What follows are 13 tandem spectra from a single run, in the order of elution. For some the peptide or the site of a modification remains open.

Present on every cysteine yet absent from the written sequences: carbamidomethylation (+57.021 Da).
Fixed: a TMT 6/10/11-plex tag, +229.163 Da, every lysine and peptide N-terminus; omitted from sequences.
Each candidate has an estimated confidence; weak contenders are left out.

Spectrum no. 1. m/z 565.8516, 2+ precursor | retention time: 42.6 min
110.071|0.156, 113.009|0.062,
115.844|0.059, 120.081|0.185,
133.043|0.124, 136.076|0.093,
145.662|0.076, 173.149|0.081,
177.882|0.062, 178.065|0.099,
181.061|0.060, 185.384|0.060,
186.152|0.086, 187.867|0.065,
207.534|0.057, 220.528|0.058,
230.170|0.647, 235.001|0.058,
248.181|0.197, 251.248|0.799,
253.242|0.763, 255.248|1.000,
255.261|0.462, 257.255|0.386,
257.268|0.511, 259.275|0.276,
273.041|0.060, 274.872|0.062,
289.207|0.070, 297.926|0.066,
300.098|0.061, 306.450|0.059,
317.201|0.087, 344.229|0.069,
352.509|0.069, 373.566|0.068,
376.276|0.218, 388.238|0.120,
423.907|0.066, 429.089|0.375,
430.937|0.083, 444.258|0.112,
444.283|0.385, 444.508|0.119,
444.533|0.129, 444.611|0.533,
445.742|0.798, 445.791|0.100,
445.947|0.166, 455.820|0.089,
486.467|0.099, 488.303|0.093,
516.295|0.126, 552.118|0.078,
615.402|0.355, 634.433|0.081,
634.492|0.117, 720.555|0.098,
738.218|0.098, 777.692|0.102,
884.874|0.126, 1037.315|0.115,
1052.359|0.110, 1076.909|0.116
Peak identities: none made
Rank 1: unidentified

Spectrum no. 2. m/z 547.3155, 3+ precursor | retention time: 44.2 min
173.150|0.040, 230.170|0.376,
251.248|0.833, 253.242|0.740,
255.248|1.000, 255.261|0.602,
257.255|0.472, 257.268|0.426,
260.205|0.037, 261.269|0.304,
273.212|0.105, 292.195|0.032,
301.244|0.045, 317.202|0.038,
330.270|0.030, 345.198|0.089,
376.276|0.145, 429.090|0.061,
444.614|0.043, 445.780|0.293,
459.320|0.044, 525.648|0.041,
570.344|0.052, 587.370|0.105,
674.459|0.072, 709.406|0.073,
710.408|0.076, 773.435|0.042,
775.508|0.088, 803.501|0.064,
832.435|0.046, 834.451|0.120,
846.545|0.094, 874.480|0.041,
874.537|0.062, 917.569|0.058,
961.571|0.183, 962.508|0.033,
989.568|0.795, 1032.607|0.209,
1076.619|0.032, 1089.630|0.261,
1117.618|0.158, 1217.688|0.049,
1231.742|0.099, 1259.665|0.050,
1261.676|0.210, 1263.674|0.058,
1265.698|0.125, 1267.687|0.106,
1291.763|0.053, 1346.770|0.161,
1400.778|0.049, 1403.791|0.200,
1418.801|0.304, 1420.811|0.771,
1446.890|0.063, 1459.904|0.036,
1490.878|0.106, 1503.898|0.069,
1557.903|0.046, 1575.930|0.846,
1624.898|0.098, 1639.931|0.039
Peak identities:
- 376.276: y1
- 345.198: b1
- 803.501: b3
- 874.537: b4
- 989.568: b5
- 1117.618: b6
- 587.370: y3-CH4SO
- 773.435: y5-CH4SO
- 874.480: y6-CH4SO
- 1231.742: y7-CH4SO
- 317.202: a1
- 674.459: a2
- 775.508: a3
- 846.545: a4
- 961.571: a5
- 1089.630: a6
- 1639.931: precursor
- 230.170: whole tag
Rank 1: DKTADQM[+15.9949]K, probability 90%

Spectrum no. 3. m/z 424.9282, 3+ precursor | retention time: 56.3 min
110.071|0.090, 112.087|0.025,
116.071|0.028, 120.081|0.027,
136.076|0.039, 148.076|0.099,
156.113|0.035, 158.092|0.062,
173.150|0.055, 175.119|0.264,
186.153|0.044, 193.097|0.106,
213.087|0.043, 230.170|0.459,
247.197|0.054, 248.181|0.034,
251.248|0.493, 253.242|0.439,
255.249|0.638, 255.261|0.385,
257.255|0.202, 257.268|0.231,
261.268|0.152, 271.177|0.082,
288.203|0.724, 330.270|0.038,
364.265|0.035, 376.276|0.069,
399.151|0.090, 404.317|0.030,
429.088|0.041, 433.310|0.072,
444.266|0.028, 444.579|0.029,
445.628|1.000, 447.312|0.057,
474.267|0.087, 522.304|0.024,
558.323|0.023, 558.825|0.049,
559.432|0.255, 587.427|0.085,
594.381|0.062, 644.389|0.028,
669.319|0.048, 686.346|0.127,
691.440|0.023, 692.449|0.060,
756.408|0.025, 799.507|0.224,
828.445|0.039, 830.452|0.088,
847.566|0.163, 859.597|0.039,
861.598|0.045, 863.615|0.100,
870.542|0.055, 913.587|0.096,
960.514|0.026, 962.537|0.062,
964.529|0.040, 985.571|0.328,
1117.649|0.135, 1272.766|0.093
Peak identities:
- 175.119: y1
- 288.203: y2
- 474.267: y4
- 686.346: y6
- 587.427: b1
- 799.507: b3
- 870.542: b4
- 985.571: b5
- 158.092: y1-NH3
- 271.177: y2-NH3
- 669.319: y6-NH3
- 559.432: a1
- 1272.766: precursor
- 399.151: int PDAD
- 112.087: immonium R-NH3
- 230.170: whole tag
Rank 1: KPDADLR, probability 80%

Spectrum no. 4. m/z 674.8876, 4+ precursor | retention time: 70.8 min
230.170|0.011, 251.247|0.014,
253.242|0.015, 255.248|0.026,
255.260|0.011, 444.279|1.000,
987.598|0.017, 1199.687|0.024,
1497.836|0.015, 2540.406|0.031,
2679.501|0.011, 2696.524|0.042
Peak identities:
- 1199.687: y8
- 987.598: b4
- 1497.836: b9
- 2696.524: precursor
- 230.170: whole tag
Rank 1: KREDINPADKPQIEEAR, probability 60%

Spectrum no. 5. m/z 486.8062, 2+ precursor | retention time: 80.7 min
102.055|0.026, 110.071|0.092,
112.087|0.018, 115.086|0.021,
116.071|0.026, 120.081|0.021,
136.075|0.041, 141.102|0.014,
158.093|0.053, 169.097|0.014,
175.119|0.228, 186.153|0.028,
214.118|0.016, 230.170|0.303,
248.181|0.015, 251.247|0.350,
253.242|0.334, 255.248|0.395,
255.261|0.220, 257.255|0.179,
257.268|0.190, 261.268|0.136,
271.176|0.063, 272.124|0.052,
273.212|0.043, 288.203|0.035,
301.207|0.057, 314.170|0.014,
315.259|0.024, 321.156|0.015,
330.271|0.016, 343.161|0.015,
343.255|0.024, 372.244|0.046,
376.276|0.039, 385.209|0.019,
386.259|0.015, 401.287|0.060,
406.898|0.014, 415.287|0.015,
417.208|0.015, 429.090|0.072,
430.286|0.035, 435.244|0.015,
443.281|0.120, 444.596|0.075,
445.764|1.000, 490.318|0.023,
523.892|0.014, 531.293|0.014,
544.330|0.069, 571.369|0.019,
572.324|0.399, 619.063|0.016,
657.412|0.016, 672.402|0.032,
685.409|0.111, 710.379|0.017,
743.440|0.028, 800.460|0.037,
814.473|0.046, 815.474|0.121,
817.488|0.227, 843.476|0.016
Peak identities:
- 175.119: y1
- 288.203: y2
- 401.287: y3
- 672.402: y6
- 301.207: b1
- 372.244: b2
- 443.281: b3
- 572.324: b4
- 685.409: b5
- 158.093: y1-NH3
- 271.176: y2-NH3
- 273.212: a1
- 415.287: a3
- 544.330: a4
- 657.412: a5
- 272.124: int AAE
- 314.170: int AEL
- 385.209: int AAEL
- 102.055: immonium E
- 112.087: immonium R-NH3
- 230.170: whole tag
Rank 1: AAAELLR, probability 40%; else AAAEILR, probability 40%
I/L variants: identical fragment masses.

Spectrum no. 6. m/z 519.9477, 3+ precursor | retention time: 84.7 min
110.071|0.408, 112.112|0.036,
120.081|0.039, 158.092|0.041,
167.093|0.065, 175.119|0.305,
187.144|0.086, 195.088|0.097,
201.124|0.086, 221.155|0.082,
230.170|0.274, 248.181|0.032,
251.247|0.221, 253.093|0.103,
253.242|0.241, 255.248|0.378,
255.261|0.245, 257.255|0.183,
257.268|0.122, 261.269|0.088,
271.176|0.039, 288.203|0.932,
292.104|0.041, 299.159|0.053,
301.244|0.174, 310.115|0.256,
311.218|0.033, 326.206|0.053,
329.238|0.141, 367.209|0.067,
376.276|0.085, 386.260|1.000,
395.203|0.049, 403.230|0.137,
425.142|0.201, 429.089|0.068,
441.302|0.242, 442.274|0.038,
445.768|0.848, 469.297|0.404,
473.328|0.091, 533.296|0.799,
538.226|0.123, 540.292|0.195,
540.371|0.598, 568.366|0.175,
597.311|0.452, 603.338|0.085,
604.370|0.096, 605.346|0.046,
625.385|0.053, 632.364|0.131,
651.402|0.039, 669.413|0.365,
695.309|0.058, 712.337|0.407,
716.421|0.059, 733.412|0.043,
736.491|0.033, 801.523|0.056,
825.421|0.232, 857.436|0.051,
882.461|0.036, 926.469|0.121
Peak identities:
- 175.119: y1
- 288.203: y2
- 403.230: y3
- 540.292: y4
- 597.311: y5
- 299.159: y5++
- 712.337: y6
- 825.421: y7
- 926.469: y8
- 329.238: b1
- 386.260: b2
- 533.296: b3
- 632.364: b4
- 733.412: b5
- 158.092: y1-NH3
- 271.176: y2-NH3
- 695.309: y6-NH3
- 469.297: b3-CH4SO
- 568.366: b4-CH4SO
- 669.413: b5-CH4SO
- 301.244: a1
- 604.370: a4
- 167.093: int GH-CO
- 195.088: int GH
- 201.124: int VT
- 253.093: int HD
- 310.115: int DGH
- 425.142: int DGHD
- 110.071: immonium H
- 230.170: whole tag
Rank 1: VGM[+15.9949]VTLDGHDIR, probability 99%

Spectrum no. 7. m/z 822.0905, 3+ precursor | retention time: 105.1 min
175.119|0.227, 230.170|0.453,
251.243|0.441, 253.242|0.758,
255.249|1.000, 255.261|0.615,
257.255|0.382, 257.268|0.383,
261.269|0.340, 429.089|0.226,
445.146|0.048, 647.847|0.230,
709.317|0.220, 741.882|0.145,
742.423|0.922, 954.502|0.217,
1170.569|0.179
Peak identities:
- 175.119: y1
- 742.423: y7
- 954.502: y9
- 1170.569: y11
- 709.317: b4
- 647.847: b7++
- 230.170: whole tag
Rank 1: GFCDKLDSEPDGPQLATR, probability 90%

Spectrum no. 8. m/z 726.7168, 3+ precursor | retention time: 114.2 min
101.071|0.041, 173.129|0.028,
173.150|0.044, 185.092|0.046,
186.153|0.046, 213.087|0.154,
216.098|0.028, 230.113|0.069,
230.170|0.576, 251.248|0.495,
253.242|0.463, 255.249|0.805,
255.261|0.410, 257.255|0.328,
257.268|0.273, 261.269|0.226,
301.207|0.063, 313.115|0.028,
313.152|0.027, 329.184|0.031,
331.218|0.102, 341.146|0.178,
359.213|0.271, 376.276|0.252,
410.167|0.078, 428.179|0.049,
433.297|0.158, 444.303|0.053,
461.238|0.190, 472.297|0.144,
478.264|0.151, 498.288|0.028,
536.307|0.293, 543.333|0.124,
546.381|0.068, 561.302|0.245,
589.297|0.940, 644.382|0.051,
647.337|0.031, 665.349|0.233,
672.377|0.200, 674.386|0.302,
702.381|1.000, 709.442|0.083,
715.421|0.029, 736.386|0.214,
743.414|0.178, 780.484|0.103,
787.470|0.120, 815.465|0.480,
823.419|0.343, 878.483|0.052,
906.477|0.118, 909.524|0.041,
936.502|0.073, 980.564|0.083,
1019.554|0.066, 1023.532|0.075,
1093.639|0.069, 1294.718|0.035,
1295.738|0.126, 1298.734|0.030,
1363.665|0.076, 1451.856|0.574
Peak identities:
- 376.276: y1
- 536.307: y2
- 665.349: y3
- 736.386: y4
- 823.419: y5
- 936.502: y6
- 1023.532: y7
- 1363.665: y10
- 301.207: b1
- 461.238: b2
- 589.297: b3
- 702.381: b4
- 815.465: b5
- 647.337: y3-H2O
- 561.302: a3
- 674.386: a4
- 787.470: a5
- 329.184: int QSL
- 341.146: int PDQ
- 428.179: int PDQS
- 101.071: immonium Q
- 230.170: whole tag
Rank 1: ACQLIPDQSLSAECK, probability 99%
Probable co-eluting peptide: EIAEAYLGK (2+, m/z 726.43): y2 433.297, b2 472.297, b3 543.333, y3 546.381, b4 672.377, y4 709.442, b5 743.414, y5 780.484, b6 906.477, y6 909.524, y7 980.564, b7 1019.554, y8 1093.639

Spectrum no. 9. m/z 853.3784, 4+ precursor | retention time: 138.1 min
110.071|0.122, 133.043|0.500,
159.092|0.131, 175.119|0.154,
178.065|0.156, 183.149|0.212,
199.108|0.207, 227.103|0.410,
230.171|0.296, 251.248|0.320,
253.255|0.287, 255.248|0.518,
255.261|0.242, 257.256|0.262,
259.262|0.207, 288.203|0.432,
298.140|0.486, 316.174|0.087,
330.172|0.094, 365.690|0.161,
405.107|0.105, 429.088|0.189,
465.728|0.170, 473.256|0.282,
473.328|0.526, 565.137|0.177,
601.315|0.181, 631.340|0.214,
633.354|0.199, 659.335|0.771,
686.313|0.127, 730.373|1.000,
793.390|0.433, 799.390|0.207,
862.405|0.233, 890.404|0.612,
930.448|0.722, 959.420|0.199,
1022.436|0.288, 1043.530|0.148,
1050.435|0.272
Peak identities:
- 473.328: y2
- 633.354: y3
- 793.390: y4
- 930.448: y5
- 465.728: y5++
- 1043.530: y6
- 473.256: b3
- 659.335: b4
- 730.373: b5
- 890.404: b6
- 1050.435: b7
- 631.340: a4
- 862.405: a6
- 1022.436: a7
- 199.108: int PE-CO
- 227.103: int PE
- 298.140: int PEA
- 405.107: int CED
- 565.137: int CCED
- 110.071: immonium H
- 133.043: immonium C(cam)
- 159.092: immonium W
- 230.171: whole tag
Rank 1: EGGWACCPLPEAVCCEDFIHCCPK, probability 90%

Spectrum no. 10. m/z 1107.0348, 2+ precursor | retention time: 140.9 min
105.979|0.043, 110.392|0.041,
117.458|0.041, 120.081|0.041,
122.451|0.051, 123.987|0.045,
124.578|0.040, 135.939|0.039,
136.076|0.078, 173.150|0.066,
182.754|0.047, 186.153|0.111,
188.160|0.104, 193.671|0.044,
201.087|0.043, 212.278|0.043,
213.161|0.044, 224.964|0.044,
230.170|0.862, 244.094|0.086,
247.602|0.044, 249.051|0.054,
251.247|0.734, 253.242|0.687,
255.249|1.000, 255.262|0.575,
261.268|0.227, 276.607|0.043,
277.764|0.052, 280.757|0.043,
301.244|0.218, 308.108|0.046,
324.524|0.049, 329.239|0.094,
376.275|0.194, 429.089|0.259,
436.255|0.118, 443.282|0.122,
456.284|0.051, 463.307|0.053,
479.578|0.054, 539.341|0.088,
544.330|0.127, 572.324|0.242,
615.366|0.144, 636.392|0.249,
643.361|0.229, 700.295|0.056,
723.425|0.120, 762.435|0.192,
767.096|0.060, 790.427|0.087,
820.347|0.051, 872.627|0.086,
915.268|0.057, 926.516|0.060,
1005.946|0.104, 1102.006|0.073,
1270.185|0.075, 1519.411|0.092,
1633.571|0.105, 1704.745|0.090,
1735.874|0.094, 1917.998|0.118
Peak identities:
- 376.275: y1
- 539.341: y2
- 636.392: y3
- 723.425: y4
- 329.239: b1
- 443.282: b3
- 572.324: b4
- 643.361: b5
- 790.427: b6
- 301.244: a1
- 544.330: a4
- 615.366: a5
- 762.435: a6
- 120.081: immonium F
- 136.076: immonium Y
- 230.170: whole tag
Rank 1: VGGEAFFCYDDSPYK, probability 99%

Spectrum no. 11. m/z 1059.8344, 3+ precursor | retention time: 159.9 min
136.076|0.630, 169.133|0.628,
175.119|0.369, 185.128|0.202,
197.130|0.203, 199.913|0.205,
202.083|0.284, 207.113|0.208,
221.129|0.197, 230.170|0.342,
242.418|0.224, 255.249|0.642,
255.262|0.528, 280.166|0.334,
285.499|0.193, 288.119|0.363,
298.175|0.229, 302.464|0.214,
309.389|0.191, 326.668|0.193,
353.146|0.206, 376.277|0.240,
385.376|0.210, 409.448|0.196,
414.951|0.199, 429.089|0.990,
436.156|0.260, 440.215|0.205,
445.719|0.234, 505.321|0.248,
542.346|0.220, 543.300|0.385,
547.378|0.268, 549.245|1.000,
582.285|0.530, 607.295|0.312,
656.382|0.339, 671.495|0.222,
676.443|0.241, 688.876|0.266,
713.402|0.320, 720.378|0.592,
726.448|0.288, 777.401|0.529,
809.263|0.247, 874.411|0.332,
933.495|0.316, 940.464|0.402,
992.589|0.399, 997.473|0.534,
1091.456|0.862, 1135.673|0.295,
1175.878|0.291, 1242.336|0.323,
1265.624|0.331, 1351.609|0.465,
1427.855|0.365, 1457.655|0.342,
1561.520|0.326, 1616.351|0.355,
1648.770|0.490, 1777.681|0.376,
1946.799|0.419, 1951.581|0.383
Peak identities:
- 175.119: y1
- 549.245: y4
- 874.411: y7
- 1091.456: y9
- 1351.609: y11
- 1648.770: y14
- 607.295: b3
- 720.378: b4
- 777.401: b5
- 940.464: b6
- 997.473: b7
- 543.300: b3-CH4SO
- 656.382: b4-CH4SO
- 713.402: b5-CH4SO
- 280.166: int PVT-H2O
- 298.175: int PVT
- 440.215: int PLDN
- 136.076: immonium Y
- 230.170: whole tag
Rank 1: EM[+15.9949]TIGYGTTENSPVTFLGCPLDNMER, probability 90%

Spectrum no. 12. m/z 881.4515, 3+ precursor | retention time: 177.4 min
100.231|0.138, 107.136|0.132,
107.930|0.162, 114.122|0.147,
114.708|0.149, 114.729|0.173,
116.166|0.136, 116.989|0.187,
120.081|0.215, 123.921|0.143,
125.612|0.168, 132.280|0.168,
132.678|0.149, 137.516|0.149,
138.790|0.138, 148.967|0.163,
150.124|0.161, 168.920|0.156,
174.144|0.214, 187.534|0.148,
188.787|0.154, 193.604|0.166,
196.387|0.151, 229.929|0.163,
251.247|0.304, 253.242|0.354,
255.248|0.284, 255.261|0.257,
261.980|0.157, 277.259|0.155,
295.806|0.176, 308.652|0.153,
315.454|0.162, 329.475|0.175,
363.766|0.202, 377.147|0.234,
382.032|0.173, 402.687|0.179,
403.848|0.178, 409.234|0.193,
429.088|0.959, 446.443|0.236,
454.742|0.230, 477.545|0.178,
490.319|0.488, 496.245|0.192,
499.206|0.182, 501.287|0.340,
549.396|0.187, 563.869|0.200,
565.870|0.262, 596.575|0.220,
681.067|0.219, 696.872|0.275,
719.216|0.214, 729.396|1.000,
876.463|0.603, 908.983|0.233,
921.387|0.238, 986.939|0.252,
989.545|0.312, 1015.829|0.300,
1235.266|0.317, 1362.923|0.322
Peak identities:
- 490.319: y3
- 501.287: b3
- 729.396: b5
- 876.463: b6
- 989.545: b7
- 120.081: immonium F
Rank 1: AAELDFLQFNDLACESVGGK, probability 55%

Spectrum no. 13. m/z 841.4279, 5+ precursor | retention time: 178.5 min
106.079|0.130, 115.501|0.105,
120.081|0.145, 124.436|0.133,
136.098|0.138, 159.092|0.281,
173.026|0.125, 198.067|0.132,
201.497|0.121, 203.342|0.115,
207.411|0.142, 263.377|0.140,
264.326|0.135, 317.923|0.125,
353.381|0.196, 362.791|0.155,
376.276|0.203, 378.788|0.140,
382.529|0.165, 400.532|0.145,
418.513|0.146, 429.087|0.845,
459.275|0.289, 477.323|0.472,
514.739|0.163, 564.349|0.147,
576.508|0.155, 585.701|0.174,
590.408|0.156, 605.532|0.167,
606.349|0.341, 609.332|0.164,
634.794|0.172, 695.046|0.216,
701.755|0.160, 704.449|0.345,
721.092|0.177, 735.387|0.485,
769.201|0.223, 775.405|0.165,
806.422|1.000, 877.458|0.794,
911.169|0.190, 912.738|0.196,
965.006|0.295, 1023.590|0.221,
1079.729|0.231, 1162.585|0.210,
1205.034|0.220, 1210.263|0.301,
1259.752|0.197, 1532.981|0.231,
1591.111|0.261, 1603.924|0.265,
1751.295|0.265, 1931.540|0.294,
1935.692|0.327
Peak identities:
- 376.276: y1
- 477.323: y2
- 590.408: y3
- 704.449: y4
- 459.275: b3
- 606.349: b4
- 735.387: b5
- 806.422: b6
- 877.458: b7
- 120.081: immonium F
- 159.092: immonium W
Rank 1: GTAFEAAPVGEGNAASEEVASTPPTGVSEWLEQNLTK, probability 90%

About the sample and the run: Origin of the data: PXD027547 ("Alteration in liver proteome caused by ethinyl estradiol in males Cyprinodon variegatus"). Source organism: Cyprinodon variegatus. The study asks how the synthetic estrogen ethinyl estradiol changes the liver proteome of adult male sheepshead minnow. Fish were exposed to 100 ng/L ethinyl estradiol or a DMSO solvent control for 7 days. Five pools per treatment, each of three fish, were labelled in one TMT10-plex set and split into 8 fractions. Recorded for this sample: run type: fraction series; material: liver; sex: male; TMT mix: 5 ethinyl estradiol 100 ng/L pools and 5 solvent control (DMSO) pools; time: 7 days exposure. Digestion: trypsin. Measurements were performed with LTQ Orbitrap Elite as the instrument.